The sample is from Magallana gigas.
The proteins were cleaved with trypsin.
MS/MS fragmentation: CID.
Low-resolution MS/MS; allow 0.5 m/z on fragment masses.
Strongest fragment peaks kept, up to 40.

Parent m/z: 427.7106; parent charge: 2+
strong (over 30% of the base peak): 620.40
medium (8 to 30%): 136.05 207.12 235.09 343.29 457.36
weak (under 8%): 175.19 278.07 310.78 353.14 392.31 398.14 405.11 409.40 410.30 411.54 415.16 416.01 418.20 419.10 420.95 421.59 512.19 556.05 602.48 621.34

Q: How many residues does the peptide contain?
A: The peptide is 7 residues long.

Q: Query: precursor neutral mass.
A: Using (m/z − 1.00728) × 2, the mass is 853.407 Da.

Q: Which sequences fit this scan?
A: AYYNPAR - 99%

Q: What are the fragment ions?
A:
136.05 immonium Y
175.19 y1
207.12 a2
235.09 b2
310.78 y5++
343.29 y3
392.31 y6++
398.14 b3
457.36 y4
512.19 b4
620.40 y5
621.34 y5 M+1

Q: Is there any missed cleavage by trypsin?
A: There are none.

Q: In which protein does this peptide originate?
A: Membrane metallo-endopeptidase-like 1 (CGI_10019674, K1PMQ8), residues 561 to 567; the same sequence is also encoded elsewhere (other genes: 5).

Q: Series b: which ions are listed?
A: b2, b3 and b4.

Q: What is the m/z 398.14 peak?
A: m/z 398.14 corresponds to b3, i.e. the first 3 residues (AYY), charge 1+.